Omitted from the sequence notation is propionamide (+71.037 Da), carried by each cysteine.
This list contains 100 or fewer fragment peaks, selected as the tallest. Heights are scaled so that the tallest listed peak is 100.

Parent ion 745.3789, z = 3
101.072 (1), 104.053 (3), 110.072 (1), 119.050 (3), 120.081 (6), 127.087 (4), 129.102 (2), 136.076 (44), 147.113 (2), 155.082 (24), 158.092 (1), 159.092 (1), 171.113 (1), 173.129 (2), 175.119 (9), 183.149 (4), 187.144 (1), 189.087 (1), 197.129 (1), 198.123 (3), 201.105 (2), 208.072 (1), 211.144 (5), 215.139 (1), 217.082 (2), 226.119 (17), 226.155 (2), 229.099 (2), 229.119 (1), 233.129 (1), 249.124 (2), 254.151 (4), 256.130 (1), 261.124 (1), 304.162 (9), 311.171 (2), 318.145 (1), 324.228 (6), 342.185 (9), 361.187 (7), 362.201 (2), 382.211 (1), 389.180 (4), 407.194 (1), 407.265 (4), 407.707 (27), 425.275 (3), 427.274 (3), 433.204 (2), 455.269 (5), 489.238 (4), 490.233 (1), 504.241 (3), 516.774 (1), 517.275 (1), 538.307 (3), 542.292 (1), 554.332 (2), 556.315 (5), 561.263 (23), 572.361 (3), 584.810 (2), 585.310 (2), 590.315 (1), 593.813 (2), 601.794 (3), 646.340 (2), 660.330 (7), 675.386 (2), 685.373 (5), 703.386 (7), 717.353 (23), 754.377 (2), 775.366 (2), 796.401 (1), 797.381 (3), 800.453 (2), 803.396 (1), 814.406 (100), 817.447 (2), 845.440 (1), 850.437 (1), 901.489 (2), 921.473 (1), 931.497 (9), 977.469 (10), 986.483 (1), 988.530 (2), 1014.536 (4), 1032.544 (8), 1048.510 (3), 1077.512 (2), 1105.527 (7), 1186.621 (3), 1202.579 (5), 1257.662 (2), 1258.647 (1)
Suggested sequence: MPLITFIDTPGAYPGVGAEER
Estimated confidence: 50%
Alternatives: MPIITFIDTPGAYPGVGAEER (50%)
These differ only by I and L, which have the same mass.
Neutral mass: 2233.115 Da
Labelled peaks for the first candidate:
814.406: y8
136.076: immonium Y
407.707: y8++
155.082: internal PG
717.353: y7
561.263: y5
226.119: internal PGA
977.469: y9
175.119: y1
304.162: y2
342.185: b3
931.497: b8
1032.544: b9
660.330: y6
1105.527: y11
703.386: b6
120.081: immonium F
324.228: internal PLI
455.269: b4
1202.579: y12
556.315: b5
685.373: b6-H2O
211.144: internal PL
127.087: internal PG-CO
254.151: internal PGV
389.180: internal PGAY
183.149: internal PL-CO
1014.536: b9-H2O
489.238: y9++
797.381: y8-NH3
601.794: y12++
104.053: immonium M
538.307: b5-H2O
427.274: a4
504.241: y4
1048.510: y10
1186.621: b11
425.275: internal PLIT
1257.662: b12
433.204: y3
201.105: a2
249.124: internal TF
229.099: b2
217.082: internal DT
675.386: a6
311.171: internal PGVG
256.130: internal TPG
187.144: internal IT-CO
318.145: internal YPG
215.139: internal IT
796.401: y8-H2O
229.119: internal ID
233.129: internal YP-CO
158.092: y1-NH3
189.087: internal DT-CO
261.124: internal YP
197.129: internal IT-H2O
382.211: internal PGVGA

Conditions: Proteolysis: trypsin. Which instrument? Q Exactive.